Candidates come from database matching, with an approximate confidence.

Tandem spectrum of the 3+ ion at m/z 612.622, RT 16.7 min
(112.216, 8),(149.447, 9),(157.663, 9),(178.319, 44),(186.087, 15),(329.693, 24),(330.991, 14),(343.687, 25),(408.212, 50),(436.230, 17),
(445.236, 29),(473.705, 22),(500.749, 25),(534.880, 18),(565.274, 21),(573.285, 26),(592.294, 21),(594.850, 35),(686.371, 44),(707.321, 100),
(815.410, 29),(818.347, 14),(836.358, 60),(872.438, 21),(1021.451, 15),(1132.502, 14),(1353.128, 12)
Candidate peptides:
  LHHGGALEGQEDGADTTK (0.90)
Calculated monoisotopic mass: 1834.8446 Da
Intensity explained: 72%
Cleavages seen: 8 of 17
Protein match: Ribosomal RNA-processing protein 7 C-terminal domain-containing protein (FGENESH: predicted gene_17.140, A0A0K3CVS7)
Measured neutral mass: 1834.844 Da
Order not fixed by the main ion series: L1-G4, G5-A6, G13-K18
Peak annotations: 186.09 = internal-GQ | 343.69 = b7 2+ | 408.21 = b8 2+ | 445.24 = b4 | 473.71 = y9-H2O 2+ | 500.75 = b10 2+ | 565.27 = b11 2+ | 573.29 = b6 | 592.29 = y6 | 686.37 = b7 | 707.32 = y7 | 815.41 = b8 | 818.35 = y8-H2O | 836.36 = y8 | 872.44 = b9 | 1021.45 = y10

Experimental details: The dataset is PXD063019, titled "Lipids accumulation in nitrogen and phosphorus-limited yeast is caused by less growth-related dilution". Species listed for the study: Yarrowia lipolytica and Rhodotorula toruloides. Experimental condition: strain: IFO0880; material: cells; method: label-free data-dependent acquisition, Orbitrap Fusion Lumos. The peptides result from digestion with trypsin. The spectra were recorded with HCD fragmentation.